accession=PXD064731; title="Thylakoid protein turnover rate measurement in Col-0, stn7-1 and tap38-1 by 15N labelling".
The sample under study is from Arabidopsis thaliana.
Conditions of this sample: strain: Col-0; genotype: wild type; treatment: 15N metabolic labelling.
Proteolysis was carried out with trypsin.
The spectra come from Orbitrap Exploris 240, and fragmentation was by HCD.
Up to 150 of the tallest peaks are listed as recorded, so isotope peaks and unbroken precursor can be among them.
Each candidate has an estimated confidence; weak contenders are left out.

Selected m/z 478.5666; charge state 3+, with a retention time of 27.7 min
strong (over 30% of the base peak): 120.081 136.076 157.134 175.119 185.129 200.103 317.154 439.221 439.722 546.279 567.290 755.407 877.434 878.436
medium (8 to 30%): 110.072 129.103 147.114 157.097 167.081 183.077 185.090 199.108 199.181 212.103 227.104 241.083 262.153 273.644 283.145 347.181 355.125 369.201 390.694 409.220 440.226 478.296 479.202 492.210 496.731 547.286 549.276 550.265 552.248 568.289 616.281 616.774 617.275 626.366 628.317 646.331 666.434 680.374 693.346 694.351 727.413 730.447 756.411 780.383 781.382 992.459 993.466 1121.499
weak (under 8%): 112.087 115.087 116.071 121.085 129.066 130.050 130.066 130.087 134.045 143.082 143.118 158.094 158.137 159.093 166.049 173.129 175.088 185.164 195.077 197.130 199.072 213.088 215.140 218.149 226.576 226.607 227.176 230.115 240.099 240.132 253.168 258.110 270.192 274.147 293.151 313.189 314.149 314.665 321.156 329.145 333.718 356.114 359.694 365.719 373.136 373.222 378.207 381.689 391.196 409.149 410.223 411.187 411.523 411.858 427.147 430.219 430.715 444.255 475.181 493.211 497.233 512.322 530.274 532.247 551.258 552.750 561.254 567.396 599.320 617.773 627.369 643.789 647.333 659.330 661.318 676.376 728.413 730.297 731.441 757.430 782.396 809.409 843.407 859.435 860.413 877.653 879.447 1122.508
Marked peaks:
110.072  imm H
112.087  imm R-NH3
120.081  imm F
121.085  imm F 13C
157.134  a2
158.094  y1-NH3
158.137  a2 13C
175.119  y1
185.129  b2
200.103  AQ internal
213.088  DP internal
230.115  QE-CO internal
240.099  QE-H2O internal
258.110  QE internal
262.153  y2
273.644  y4^2+
274.147  y4^2+ 13C
313.189  b3
329.145  AQE internal
347.181  y5^2+
355.125  QED-H2O internal
373.136  QED internal
381.689  y6-H2O^2+
390.694  y6^2+
391.196  y6^2+ 13C
409.220  y3
410.223  y3 13C
430.219  y7-H2O^2+
439.221  y7^2+
439.722  y7^2+ 13C
440.226  y7^2+ 13C2
496.731  y8^2+
497.233  y8^2+ 13C
546.279  y4
547.286  y4 13C
552.248  y9-H2O^2+
552.750  y9-H2O^2+ 13C
561.254  y9^2+
616.281  y10-H2O^2+
616.774  y10-NH3^2+
617.275  y10-NH3^2+ 13C
617.773  y10-NH3^2+ 13C2
693.346  y5
694.351  y5 13C
780.383  y6
781.382  y6 13C
859.435  y7-H2O
860.413  y7-NH3
877.434  y7
878.436  y7 13C
879.447  y7 13C2
992.459  y8
993.466  y8 13C
1121.499  y9
1122.508  y9 13C
Leading candidate: LAQEDPSFHFSR [0.99]
Mass error: +3.1 ppm | Intensity explained: 53% | Bonds covered: 10 of 11 | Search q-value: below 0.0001 | Neutral mass: 1432.678 Da | Order not fixed by the main ion series: L1-A2